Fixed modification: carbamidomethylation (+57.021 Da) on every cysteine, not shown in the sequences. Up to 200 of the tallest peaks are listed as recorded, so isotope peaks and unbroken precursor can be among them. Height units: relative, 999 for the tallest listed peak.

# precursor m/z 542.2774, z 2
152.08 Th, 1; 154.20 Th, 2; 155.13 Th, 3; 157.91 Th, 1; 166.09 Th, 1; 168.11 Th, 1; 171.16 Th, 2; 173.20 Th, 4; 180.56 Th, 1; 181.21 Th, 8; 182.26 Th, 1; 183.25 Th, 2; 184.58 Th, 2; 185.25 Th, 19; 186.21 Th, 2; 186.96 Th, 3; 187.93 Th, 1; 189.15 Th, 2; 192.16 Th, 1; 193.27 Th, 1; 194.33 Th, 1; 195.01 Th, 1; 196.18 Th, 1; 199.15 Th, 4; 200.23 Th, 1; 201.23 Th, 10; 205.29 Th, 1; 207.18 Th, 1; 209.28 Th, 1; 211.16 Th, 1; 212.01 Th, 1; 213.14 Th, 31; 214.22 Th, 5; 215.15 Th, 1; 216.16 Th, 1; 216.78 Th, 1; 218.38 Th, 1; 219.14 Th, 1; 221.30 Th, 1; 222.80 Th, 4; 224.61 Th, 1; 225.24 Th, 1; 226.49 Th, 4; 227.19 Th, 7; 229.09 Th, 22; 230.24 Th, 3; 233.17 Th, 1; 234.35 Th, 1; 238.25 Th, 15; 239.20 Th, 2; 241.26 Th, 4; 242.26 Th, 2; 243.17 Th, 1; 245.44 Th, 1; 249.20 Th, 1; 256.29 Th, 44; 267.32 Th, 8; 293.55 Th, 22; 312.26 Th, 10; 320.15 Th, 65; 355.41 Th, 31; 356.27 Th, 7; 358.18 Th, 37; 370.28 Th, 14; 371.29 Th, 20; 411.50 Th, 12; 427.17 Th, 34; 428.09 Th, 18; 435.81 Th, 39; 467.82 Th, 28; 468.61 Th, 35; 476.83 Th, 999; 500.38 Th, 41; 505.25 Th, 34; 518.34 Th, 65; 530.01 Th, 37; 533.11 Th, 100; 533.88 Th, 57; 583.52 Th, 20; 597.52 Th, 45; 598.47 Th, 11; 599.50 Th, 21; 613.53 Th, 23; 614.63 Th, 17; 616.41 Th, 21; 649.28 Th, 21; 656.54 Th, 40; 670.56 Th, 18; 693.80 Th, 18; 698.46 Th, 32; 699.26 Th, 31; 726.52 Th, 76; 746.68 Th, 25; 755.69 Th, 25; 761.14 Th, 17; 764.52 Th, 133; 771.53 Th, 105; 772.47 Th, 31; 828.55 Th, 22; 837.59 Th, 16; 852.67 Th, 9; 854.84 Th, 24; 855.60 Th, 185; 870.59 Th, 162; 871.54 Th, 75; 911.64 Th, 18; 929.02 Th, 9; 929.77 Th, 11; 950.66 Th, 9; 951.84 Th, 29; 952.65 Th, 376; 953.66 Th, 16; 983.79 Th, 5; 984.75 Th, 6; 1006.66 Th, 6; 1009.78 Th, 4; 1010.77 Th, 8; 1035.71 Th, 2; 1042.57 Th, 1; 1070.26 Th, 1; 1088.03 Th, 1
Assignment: MPEEELVTK(+8.01) - 0.99
Chemical formula: C40[13C]6H78N8[15N]2O17S
Mass error: -0.6 ppm
Explained intensity: 54%
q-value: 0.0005
Organism: Staphylococcus aureus
Stretches of unproven order: T8-K9
Peak identities:
y2	256.29
y3	355.41
y5	597.52
y6	726.52
y7	855.60
y8	952.65
y8++	476.83
b2	229.09
b3	358.18
b5	616.41
b7	828.55
precursor-H2O++	533.11
y3 iso1	356.27
y5 iso1	598.47
y8 iso1	953.66

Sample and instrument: Source organism: Staphylococcus aureus subsp. aureus str. Newman. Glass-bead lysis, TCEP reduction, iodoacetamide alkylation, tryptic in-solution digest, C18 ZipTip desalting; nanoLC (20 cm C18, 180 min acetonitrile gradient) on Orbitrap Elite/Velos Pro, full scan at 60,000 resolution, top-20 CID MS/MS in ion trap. Sample details: strain: Newman; material: cells; medium: chemically defined medium without methionine; treatment: methionine addition after methionine deprivation; dose: 10 mM methionine. Digestion was done with trypsin. Fragments were measured at unit resolution, so match them within 0.5 m/z.